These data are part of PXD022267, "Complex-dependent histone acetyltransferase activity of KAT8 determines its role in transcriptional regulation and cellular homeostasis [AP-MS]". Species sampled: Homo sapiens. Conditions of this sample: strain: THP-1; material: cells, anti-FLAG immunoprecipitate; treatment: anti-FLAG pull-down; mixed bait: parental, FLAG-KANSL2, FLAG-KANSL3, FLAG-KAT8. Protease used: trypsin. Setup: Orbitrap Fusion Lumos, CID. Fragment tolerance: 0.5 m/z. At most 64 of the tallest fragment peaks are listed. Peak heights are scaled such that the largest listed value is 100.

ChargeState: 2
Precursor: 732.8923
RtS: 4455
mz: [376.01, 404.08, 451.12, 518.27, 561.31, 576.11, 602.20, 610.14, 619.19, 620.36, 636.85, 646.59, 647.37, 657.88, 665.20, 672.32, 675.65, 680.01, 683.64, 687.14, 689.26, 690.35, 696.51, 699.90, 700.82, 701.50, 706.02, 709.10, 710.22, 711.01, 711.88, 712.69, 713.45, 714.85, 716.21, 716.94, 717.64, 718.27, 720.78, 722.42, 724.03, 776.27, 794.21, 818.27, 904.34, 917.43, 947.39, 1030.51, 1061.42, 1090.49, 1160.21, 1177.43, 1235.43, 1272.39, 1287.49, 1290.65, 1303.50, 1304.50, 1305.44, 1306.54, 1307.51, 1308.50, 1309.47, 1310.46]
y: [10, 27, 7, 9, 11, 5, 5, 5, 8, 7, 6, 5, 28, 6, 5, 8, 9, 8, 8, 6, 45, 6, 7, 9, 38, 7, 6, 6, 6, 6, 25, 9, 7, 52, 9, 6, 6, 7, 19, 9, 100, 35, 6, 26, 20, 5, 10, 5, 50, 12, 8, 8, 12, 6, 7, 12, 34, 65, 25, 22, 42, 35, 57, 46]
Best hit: (tmtpro)-VNEEQWSLR (99%)
Monoisotopic mass: 1463.7693 Da; Precursor error: +0.5 ppm; Explained intensity: 37%; Cleavages seen: 8 of 8; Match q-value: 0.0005; Species: Homo sapiens; Order taken from the database: none
Identified fragments:
b1: 404.08
b2: 518.27
y4: 561.31
a3: 619.19
b3: 647.37
y5-NH3: 672.32
y5: 689.26
y5 13C: 690.35
parent-H2O++: 724.03
b4: 776.27
y6: 818.27
b5: 904.34
y7: 947.39
y8: 1061.42
b6: 1090.49
b7: 1177.43
b8: 1290.65